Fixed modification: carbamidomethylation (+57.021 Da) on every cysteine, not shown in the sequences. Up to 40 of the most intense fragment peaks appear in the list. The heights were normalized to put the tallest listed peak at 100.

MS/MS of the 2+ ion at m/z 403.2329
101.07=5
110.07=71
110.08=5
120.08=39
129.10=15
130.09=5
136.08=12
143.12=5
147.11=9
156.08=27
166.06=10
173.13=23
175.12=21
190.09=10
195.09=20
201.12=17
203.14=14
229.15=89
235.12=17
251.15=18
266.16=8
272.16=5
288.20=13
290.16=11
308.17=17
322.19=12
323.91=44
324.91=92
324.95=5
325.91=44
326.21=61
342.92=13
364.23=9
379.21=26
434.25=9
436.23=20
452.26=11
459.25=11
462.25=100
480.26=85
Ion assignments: 229.15 -> y2 +PL | 326.21 -> y3 +P | 322.19 -> b3 +LAH | 379.21 -> b4 +G | 480.26 -> b5 +T | 462.25 -> b5-H2O | 452.26 -> a5 | 195.09 -> internal HG | 110.07 -> H immonium
Suggested sequence: LAHGTPPL
P(correct): 50%
Close rivals: HGLATPPL 35%
Observed mass: 804.451 Da

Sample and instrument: Conditions of this sample: run type: standard; material: synthetic tryptic peptide pool. Instrument: Orbitrap Fusion ETD, HCD. The peptides are synthetic standards.